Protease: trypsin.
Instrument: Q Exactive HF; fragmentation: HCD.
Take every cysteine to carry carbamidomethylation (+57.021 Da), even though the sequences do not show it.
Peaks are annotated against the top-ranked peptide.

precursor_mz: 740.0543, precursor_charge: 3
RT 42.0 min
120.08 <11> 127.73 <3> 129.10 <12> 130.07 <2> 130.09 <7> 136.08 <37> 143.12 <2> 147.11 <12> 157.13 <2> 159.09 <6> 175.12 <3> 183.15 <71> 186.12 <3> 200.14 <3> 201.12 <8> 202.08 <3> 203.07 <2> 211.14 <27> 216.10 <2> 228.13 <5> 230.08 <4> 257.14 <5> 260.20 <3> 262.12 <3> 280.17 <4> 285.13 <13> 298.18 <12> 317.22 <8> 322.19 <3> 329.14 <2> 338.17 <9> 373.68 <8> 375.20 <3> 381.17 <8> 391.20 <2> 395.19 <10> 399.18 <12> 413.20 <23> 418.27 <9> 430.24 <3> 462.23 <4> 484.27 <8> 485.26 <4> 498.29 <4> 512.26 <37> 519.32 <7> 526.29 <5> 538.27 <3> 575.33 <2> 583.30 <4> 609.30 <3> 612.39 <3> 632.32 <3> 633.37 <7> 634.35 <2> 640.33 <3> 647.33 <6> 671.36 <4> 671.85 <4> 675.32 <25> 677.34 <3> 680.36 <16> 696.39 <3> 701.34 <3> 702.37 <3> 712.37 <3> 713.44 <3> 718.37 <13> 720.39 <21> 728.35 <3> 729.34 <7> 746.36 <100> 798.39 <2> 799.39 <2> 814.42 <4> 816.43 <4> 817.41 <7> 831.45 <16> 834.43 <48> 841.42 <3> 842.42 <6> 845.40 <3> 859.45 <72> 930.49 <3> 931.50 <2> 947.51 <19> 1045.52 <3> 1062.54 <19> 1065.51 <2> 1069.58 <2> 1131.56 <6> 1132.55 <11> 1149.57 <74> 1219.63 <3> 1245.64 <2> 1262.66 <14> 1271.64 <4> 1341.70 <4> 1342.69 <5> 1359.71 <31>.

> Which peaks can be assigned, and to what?
120.08 -> immonium F, 129.10 -> y1-H2O, 130.09 -> y1-NH3, 136.08 -> immonium Y, 147.11 -> y1, 183.15 -> IP-CO internal, 200.14 -> NI-CO internal, 201.12 -> y4-NH3²⁺, 202.08 -> NS internal, 203.07 -> SD internal, 211.14 -> IP internal, 216.10 -> NT internal, 228.13 -> NI internal, 257.14 -> a2, 260.20 -> y2, 262.12 -> FN internal, 280.17 -> PIS-H2O internal, 285.13 -> b2, 298.18 -> PIS internal, 317.22 -> y3, 338.17 -> b5²⁺, 373.68 -> b6²⁺, 375.20 -> FNI internal, 381.17 -> b3-H2O, 391.20 -> NIY internal, 399.18 -> b3, 413.20 -> PISD internal, 418.27 -> y4, 462.23 -> NIYA internal, 484.27 -> a4, 512.26 -> b4, 519.32 -> y5, 526.29 -> b9-H2O²⁺, 640.33 -> PISDIN internal, 647.33 -> a5, 671.36 -> y13-H2O²⁺, 671.85 -> y13-NH3²⁺, 675.32 -> b5, 680.36 -> y13²⁺, 702.37 -> y7-H2O, 718.37 -> a6, 720.39 -> y7, 728.35 -> b6-H2O, 729.34 -> b6-NH3, 746.36 -> b6, 816.43 -> y8-H2O, 817.41 -> y8-NH3, 831.45 -> a7, 834.43 -> y8, 842.42 -> b7-NH3, 859.45 -> b7, 930.49 -> y9-NH3, 947.51 -> y9, 1045.52 -> y10-NH3, 1062.54 -> y10, 1069.58 -> b9, 1131.56 -> y11-H2O, 1132.55 -> y11-NH3, 1149.57 -> y11, 1245.64 -> y12-NH3, 1262.66 -> y12, 1271.64 -> b11, 1341.70 -> y13-H2O, 1342.69 -> y13-NH3, 1359.71 -> y13

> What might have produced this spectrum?
HFNIYAIPISDINSNTTGLK (99%)

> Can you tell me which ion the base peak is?
Ion b6 is the peak at m/z 746.36: the first 6 residues (HFNIYA), charge 1+.

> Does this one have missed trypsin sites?
The peptide contains none.

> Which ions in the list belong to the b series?
b2, b3, b4, b5, b6, b7, b9 and b11.

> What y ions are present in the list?
y1, y2, y3, y4, y5, y7, y8, y9, y10, y11, y12 and y13.